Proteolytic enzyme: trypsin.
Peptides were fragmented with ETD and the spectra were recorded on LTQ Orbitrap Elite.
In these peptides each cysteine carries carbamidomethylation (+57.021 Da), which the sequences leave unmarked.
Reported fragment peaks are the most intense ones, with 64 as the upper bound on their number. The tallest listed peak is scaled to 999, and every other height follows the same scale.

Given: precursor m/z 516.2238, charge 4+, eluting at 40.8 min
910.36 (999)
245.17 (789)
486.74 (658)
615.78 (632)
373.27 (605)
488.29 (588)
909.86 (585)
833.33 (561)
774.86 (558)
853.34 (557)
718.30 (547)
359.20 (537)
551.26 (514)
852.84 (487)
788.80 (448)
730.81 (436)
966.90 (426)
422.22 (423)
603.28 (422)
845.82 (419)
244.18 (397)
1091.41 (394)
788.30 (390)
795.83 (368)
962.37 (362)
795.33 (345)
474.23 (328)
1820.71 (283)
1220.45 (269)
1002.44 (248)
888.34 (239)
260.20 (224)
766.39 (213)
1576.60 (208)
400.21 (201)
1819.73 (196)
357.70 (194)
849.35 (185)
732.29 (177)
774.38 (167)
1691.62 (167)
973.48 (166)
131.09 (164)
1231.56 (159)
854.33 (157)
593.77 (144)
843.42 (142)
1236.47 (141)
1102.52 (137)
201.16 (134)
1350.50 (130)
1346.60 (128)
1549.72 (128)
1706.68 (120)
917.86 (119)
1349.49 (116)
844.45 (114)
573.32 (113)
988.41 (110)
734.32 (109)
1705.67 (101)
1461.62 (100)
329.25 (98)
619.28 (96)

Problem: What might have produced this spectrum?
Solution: ARKDEPEEEEDDEDDLK (0.99)

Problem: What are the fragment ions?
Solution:
z1: 131.09
z2: 244.18
c2: 245.17
y2: 260.20
c6++: 357.70
z3: 359.20
c3: 373.27
c7++: 422.22
z4: 474.23
c8++: 486.74
c4: 488.29
c9++: 551.26
z5: 603.28
c10++: 615.78
z6: 718.30
c12++: 730.81
y6: 734.32
z13++: 788.30
z13++ iso1: 788.80
c13++: 795.33
c13++ iso1: 795.83
z7: 833.33
c7: 843.42
z14++: 845.82
y7: 849.35
c14++: 852.84
c14++ iso1: 853.34
z15++: 909.86
c15++: 910.36
z8: 962.37
c16++: 966.90
z9: 1091.41
z10: 1220.45
y10: 1236.47
z11: 1349.49
z11+H: 1350.50
z13+H: 1576.60
z15+H: 1819.73